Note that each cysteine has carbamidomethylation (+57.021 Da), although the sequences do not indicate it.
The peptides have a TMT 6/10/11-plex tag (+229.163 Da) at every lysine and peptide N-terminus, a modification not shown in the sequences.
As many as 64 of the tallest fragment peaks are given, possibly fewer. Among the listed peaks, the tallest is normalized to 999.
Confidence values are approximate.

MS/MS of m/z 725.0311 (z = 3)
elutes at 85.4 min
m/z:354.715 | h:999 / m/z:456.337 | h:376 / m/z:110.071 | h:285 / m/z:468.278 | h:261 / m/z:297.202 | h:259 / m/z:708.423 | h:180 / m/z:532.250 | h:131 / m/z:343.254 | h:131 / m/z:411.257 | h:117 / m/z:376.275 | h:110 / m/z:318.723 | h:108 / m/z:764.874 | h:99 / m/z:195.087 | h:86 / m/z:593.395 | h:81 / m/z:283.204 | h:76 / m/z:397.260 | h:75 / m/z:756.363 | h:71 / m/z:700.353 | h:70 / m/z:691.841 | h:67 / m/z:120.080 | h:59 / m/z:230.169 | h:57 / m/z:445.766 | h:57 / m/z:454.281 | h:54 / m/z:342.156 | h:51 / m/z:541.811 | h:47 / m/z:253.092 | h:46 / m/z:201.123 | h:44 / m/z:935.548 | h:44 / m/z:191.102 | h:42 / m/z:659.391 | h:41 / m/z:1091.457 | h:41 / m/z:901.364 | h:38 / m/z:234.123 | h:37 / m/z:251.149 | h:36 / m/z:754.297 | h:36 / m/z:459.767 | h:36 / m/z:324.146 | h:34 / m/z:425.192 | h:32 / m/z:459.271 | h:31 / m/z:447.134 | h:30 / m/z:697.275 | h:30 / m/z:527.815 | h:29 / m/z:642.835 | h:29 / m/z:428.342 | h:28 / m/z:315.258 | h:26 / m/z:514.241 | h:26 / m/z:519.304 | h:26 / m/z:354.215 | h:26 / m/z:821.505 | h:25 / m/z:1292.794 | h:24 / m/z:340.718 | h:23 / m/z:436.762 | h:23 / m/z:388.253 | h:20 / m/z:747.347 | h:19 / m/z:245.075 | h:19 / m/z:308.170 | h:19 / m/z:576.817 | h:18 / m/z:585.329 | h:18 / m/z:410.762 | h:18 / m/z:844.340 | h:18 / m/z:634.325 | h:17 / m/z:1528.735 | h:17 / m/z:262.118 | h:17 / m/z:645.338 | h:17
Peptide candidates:
1) LLHDLNFSDDEIHGFTA: 0.99
Mods: only the fixed ones
Calculated mass: 2172.0690 Da
Bonds covered: 13 of 16
Protein match: Cytochrome b5 reductase 4 (Cyb5r4, Q3TDX8)
Residues: 512-528
Protein's organism: Mus musculus
Neutral mass: 2172.071 Da
Interpreted peaks: 191.102 y2+; 532.250 y5+; 645.338 y6+; 1091.457 y10+; 343.254 b1+; 456.337 b2+; 593.395 b3+; 297.202 b3++; 708.423 b4+; 354.715 b4++; 821.505 b5+; 411.257 b5++; 935.548 b6+; 468.278 b6++; 541.811 b7++; 585.329 b8++; 642.835 b9++; 700.353 b10++; 1528.735 b11+; 764.874 b11++; 514.241 y5-H2O+; 756.363 y7-H2O+; 459.271 b6-H2O++; 459.767 b6-NH3++; 576.817 b8-NH3++; 634.325 b9-NH3++; 691.841 b10-NH3++; 315.258 a1+; 428.342 a2+; 195.087 int(HG); 234.123 int(NF-CO); 245.075 int(DE); 251.149 int(LH); 253.092 int(HD); 262.118 int(NF); 308.170 int(IHG); 342.156 int(HGF); 447.134 int(SDDE); 110.071 imm(H); 120.080 imm(F); 230.169 cleaved tag

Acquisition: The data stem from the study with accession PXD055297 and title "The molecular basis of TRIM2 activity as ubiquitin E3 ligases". Species listed for the study: Homo sapiens and Mus musculus. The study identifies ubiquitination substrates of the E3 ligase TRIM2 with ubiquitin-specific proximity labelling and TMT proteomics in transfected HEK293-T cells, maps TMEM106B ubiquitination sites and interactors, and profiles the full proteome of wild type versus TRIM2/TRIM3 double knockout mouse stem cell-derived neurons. Experimental condition: method: TMT isobaric labelling, high pH reversed-phase fractionation, nanoLC-MS/MS DDA; fraction: fraction 11. Digestion enzyme: trypsin. Method used for fragmentation: HCD.